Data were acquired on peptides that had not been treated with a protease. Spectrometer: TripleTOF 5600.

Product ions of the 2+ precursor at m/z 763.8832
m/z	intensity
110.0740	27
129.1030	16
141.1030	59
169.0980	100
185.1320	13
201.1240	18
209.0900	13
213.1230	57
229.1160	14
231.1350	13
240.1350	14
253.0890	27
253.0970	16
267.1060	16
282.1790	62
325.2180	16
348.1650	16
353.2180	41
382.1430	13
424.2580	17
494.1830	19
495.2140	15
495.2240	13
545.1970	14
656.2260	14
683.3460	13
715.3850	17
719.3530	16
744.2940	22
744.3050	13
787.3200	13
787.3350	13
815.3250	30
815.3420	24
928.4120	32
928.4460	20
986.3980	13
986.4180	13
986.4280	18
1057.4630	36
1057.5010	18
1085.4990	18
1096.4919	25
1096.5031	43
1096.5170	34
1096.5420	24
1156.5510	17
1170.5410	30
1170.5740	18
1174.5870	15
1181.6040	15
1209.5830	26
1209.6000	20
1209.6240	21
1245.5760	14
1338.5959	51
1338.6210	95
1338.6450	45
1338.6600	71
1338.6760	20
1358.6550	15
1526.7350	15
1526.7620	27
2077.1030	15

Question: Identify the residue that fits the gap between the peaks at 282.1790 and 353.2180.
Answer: They sit 71.0390 apart, and that matches alanine (A) (residue mass 71.0371).

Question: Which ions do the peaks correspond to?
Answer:
  169.0980 b2
  1338.6210 b12
  282.1790 b3
  141.1030 a2
  1096.5031 b10
  353.2180 b4
  110.0740 imm. H
  1209.5830 b11
  1085.4990 y9-18
  1156.5510 y10-18
  715.3850 b7
  424.2580 b5
  325.2180 a4
  719.3530 b13(2+)
  1358.6550 y12
  1181.6040 a11
  1526.7350 precursor
  545.1970 int. YEHD
  1245.5760 y11
  683.3460 y6
  495.2240 int. EHDL

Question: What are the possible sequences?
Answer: PALAAQYEHDLEVA (prob. 0.99)

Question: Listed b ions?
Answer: b2, b3, b4, b5, b7, b10, b11, b12 and b13.

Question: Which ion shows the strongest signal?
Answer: m/z 169.0980 is labelled b2, which refers to the first 2 residues (PA), charge 1+.

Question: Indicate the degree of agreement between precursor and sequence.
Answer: The computed m/z is 763.8779; the error is therefore +6.9 ppm.